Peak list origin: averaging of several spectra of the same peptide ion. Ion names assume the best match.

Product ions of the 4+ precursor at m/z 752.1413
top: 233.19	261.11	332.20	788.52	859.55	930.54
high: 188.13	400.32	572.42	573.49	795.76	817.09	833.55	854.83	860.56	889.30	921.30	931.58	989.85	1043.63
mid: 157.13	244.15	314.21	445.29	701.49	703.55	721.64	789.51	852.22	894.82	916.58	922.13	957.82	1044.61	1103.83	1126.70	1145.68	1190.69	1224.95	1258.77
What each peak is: 244.15 [y2 +PK], 400.32 [y3 +R], 572.42 [y5 +GD], 701.49 [y6 +E], 788.52 [y7 +S], 859.55 [y8 +A], 930.54 [y9 +A], 1043.63 [y10 +L], 1190.69 [y11 +M[Oxidation]], 921.30 [y17^2+], 989.85 [y18^2+ +H], 1103.83 [y20^2+ +DI], 1224.95 [y22^2+ +NQ], 817.09 [y22^3+], 854.83 [y23^3+ +L], 261.11 [b2 +ME], 332.20 [b3 +A], 445.29 [b4 +L], 795.76 [b14^2+], 852.22 [b15^2+ +L], 314.21 [b3-H2O], 233.19 [a2], 789.51 [y7 M+1], 860.56 [y8 M+1], 931.58 [y9 M+1], 1044.61 [y10 M+1]
Candidate sequences:
* MEALLNQDIHPVDILLM[Oxidation]LAASEGDRPK (99%)
Mods: oxidation on M17 | Monoisotopic mass: 3004.5362 Da | Backbone bonds with an ion: 18 of 26 | Order not fixed by the main ion series: M1-E2, N6-Q7, D8-I9, P11-I14, G23-D24, P26-K27

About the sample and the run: The origin of the sample is Zea mays. The fragmentation method was HCD. Fragment tolerance: 0.5 m/z.